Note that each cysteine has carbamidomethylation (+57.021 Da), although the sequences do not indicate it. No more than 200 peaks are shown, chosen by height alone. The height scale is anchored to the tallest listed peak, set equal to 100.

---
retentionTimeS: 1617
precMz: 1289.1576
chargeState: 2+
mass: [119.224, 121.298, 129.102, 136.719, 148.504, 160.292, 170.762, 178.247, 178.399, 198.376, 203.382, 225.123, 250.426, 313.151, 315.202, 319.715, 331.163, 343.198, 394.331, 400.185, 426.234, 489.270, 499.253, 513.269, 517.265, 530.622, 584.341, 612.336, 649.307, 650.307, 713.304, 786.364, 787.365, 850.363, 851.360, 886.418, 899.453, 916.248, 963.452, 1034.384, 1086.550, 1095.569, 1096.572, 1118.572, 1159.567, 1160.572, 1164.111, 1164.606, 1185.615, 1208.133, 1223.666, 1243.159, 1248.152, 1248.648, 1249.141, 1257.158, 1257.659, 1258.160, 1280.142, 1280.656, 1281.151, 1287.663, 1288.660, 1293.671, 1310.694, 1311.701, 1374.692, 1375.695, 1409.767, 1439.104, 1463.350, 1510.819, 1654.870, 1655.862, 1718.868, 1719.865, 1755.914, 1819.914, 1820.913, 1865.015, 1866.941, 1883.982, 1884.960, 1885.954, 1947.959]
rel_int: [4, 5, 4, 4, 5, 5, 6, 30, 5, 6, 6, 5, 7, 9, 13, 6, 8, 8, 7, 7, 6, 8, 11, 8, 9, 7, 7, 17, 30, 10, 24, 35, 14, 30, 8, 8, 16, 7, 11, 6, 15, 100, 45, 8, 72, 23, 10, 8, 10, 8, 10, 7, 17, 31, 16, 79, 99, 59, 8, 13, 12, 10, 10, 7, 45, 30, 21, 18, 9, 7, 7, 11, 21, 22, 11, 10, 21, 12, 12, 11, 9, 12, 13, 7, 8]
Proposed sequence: VSGVSSIQTGSTVSKPVIHGM(+15.99)YGNR
How sure: strong
PTMs: oxidation on M21; Molecular formula: C109H181N33O37S; Monoisotopic mass: 2576.3017 Da; Error: -0.4 ppm; Share of listed intensity explained: 75%; Cleavages seen: 10 of 24; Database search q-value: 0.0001; Order taken from the database: V1-V4, G10-V13, S14-K15, P16-V17, G20-R25
Ion assignments:
m/z 1095.569: y10-CH4SO
m/z 1257.659: precursor-CH4SO(2+) M+1
m/z 1257.158: precursor-CH4SO(2+)
m/z 1159.567: y10
m/z 1258.160: precursor-CH4SO(2+) M+2
m/z 1096.572: y10-CH4SO M+1
m/z 1310.694: y12-CH4SO
m/z 786.364: y7-CH4SO
m/z 649.307: y6-CH4SO
m/z 850.363: y7
m/z 1311.701: y12-CH4SO M+1
m/z 713.304: y6
m/z 1160.572: y10 M+1
m/z 1655.862: y16-CH4SO M+1
m/z 1654.870: y16-CH4SO
m/z 1374.692: y12
m/z 1755.914: y17-CH4SO
m/z 1375.695: y12 M+1
m/z 612.336: b7-H2O
m/z 899.453: b10-NH3
m/z 1086.550: b12-H2O
m/z 787.365: y7-CH4SO M+1
m/z 315.202: a4
m/z 1280.656: precursor-NH3(2+)
m/z 1883.982: y18-CH4SO
m/z 1820.913: y17 M+1
m/z 1819.914: y17
m/z 1281.151: precursor-NH3(2+) M+1
m/z 499.253: b6-H2O
m/z 1718.868: y16
m/z 1865.015: b19
m/z 1510.819: y14-CH4SO
m/z 963.452: y8
m/z 1185.615: b13-H2O
m/z 1719.865: y16 M+1
m/z 1223.666: y11-CH4SO
m/z 650.307: y6-CH4SO M+1
m/z 517.265: b6
m/z 1409.767: y13-CH4SO
m/z 851.360: y7 M+1
m/z 331.163: internal SGVS
m/z 489.270: a6
m/z 343.198: b4
m/z 1947.959: y18

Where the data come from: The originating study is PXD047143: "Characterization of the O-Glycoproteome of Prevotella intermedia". The sample was prepared from Prevotella intermedia ATCC 25611 = DSM 20706. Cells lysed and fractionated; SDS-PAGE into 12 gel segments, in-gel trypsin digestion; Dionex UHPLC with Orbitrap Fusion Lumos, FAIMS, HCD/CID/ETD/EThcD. The sample: strain: ATCC 25611. The protein sample was treated with trypsin for digestion. For these measurements the instrument was Orbitrap Fusion Lumos.